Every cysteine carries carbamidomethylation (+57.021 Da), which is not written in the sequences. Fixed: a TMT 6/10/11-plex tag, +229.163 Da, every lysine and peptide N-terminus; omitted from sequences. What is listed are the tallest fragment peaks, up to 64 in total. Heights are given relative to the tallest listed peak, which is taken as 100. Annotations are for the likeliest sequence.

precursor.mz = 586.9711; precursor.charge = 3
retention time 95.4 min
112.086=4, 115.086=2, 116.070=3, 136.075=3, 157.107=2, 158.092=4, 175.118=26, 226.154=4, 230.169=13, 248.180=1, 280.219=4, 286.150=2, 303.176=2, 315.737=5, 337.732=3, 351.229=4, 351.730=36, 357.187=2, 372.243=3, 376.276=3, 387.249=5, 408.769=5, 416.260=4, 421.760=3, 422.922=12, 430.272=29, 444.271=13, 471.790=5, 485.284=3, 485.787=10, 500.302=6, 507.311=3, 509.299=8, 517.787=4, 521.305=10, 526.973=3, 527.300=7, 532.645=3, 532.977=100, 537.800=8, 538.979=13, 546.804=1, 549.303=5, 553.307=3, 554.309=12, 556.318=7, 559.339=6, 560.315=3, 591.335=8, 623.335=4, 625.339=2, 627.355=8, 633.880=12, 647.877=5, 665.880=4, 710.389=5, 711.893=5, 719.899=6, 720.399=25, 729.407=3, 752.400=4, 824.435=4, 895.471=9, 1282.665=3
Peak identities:
mz,ion
175.118,y1 +R
303.176,y2 +Q
416.260,y3 +L
351.730,b2^2 +KD
387.249,b3^2 +A
444.271,b4^2 +N
517.787,b5^2 +M[Oxidation]
553.307,b6^2 +A
157.107,y1-18
158.092,y1-17
286.150,y2-17
485.284,y4-98
556.318,y5-98
627.355,y6-98
623.335,b8-98^2
554.309,precursor-98^3
112.086,imm. R-17
230.169,intact tag
Peptide: KDANM[Oxidation]AAS[Phospho]LQR
Match confidence: 99%
Alternatives: none
Mods: oxidation on M5 and phosphorylation on S8; Formula: C64[13C]8H126N19[15N]2O25PS; Calculated mass: 1757.8901 Da; Mass error: +0.8 ppm; Bond coverage: 8 of 10; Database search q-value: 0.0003; Protein match: Flagellar associated protein (CHLRE_03g171900v5, A0A2K3DX53); Position in protein: 486-496; Observed mass: 1757.891 Da; Order not fixed by the main ion series: K1-D2, A7-S8

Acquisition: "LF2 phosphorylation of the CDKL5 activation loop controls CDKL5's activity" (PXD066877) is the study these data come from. The sample derives from Chlamydomonas reinhardtii. For digestion, trypsin was used. Peptide fragmentation: HCD.